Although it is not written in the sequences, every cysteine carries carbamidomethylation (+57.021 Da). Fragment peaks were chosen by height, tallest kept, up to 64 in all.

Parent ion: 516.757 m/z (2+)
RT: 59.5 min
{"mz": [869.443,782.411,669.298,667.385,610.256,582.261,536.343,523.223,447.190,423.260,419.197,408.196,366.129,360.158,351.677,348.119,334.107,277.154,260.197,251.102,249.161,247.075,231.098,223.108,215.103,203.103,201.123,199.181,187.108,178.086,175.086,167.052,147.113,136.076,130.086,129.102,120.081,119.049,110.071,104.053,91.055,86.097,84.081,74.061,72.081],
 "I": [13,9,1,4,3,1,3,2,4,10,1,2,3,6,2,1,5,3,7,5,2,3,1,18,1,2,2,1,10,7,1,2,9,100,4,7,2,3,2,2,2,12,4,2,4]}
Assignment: YSDMIYLK (0.99)
Mods: none
Monoisotopic mass: 1031.4998 Da
Intensity explained: 84%
Protein's organism: Giardia intestinalis
Precursor neutral mass: 1031.499 Da
Order not fixed by the main ion series: none
Annotated peaks: 147.11 y1 | 260.20 y2 | 423.26 y3 | 536.34 y4 | 667.39 y5 | 782.41 y6 | 869.44 y7 | 251.10 b2 | 366.13 b3 | 610.26 b5 | 129.10 y1-H2O | 130.09 y1-NH3 | 348.12 b3-H2O | 223.11 a2 | 582.26 a5 | 247.08 internal DM | 249.16 internal IY-CO | 277.15 internal IY | 334.11 internal SDM | 360.16 internal DMI | 408.20 internal MIY | 447.19 internal SDMI | 523.22 internal DMIY | 84.08 imm(K-NH3) | 86.10 imm(L/I) | 104.05 imm(M) | 136.08 imm(Y)

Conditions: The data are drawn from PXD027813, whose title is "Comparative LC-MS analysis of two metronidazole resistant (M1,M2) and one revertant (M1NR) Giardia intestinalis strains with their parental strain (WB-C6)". The analysed material came from Giardia lamblia ATCC 50803. Recorded for this sample: material: trophozoite cells; medium: TYI-S-33; strain: WB-C6; genotype: parental, metronidazole sensitive. The digesting enzyme was trypsin. Instrument and fragmentation method: Q Exactive Plus, HCD.